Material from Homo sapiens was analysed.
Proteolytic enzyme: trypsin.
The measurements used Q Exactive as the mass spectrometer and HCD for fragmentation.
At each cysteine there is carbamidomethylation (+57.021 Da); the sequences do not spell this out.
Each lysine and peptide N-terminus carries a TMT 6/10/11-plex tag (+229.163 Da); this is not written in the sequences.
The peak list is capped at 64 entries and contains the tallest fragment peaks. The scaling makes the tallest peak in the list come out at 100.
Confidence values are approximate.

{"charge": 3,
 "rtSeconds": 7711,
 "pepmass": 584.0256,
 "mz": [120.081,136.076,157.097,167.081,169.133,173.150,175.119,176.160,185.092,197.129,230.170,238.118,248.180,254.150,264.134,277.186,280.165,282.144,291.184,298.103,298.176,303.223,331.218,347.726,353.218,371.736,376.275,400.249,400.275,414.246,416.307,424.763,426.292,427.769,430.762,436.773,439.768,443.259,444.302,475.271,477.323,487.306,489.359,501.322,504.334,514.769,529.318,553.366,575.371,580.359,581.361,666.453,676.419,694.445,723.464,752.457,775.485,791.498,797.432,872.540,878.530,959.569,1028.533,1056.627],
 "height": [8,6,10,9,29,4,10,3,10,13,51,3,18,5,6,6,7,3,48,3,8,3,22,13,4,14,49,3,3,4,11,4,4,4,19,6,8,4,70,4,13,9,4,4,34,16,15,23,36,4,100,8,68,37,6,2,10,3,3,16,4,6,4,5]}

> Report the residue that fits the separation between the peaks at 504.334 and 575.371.
The peaks are 71.037 apart, matching alanine (A) with residue mass 71.037.

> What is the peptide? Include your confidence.
TIHLPSPVTAQK
Assignment confidence: near certain

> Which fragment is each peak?
157.10 -> internal PS-CO | 167.08 -> internal PS-H2O | 169.13 -> internal PV-CO | 185.09 -> internal PS | 197.13 -> internal PV | 230.17 -> tag ion | 264.13 -> internal PSP-H2O | 280.17 -> internal LPS-H2O | 282.14 -> internal PSP | 291.18 -> b3++ | 298.18 -> internal LPS | 303.22 -> a1 | 331.22 -> b1 | 347.73 -> b4++ | 376.28 -> y1 | 416.31 -> a2 | 426.29 -> b2-H2O | 427.77 -> y6-H2O++ | 430.76 -> b6-H2O++ | 436.77 -> y6++ | 439.77 -> b6++ | 444.30 -> b2 | 487.31 -> y2-NH3 | 504.33 -> y2 | 553.37 -> a3 | 575.37 -> y3 | 581.36 -> b3 | 666.45 -> a4 | 676.42 -> y4 | 694.45 -> b4 | 775.49 -> y5 | 791.50 -> b5 | 872.54 -> y6 | 878.53 -> b6 | 959.57 -> y7 | 1056.63 -> y8